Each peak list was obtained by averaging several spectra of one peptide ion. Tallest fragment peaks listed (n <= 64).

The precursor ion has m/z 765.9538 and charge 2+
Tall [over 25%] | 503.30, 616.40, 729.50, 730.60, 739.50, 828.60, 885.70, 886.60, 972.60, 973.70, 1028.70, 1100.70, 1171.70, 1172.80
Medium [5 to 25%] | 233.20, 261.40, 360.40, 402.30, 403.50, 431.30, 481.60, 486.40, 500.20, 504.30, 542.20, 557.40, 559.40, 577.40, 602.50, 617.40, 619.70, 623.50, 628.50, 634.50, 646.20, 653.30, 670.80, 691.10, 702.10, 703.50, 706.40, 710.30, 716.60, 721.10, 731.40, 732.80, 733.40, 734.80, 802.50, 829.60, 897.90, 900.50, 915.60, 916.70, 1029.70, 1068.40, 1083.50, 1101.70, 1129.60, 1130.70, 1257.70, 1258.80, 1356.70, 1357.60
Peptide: FLVAQSGVLITQVR
P(correct): 99%
Calculated mass: 1529.8930 Da | Matched intensity: 74% | Bond coverage: 11 of 13 | Source protein: Diaminopimelate decarboxylase (lysA, P00861) | Taxon: Escherichia coli | Order not fixed by the main ion series: F1-V3
Ion assignments: y6+ (729.50), y4+ (503.30), y9+ (972.60), y8+ (885.70), y5+ (616.40), y6+ isotope (730.60), b10+ (1028.70), y10+ (1100.70), y11+ (1171.70), y7+ (828.60), y11+ isotope (1172.80), y9+ isotope (973.70), y8+ isotope (886.60), y4+ isotope (504.30), b9+ (915.60), b10+ isotope (1029.70), y3+ (402.30), b13+ (1356.70), b8+ (802.50), b3+ (360.40), y7+ isotope (829.60), b11+ (1129.60), b5+ (559.40), b6-H2O+ (628.50), y10+ isotope (1101.70), y5+ isotope (617.40), b7+ (703.50), b4+ (431.30), b12+ (1257.70), b9+ isotope (916.70), b11+ isotope (1130.70), b13+ isotope (1357.60), a2+ (233.20)

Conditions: The specimen is from Escherichia coli. The experiment used CID for fragmentation. Fragment tolerance: 0.5 m/z.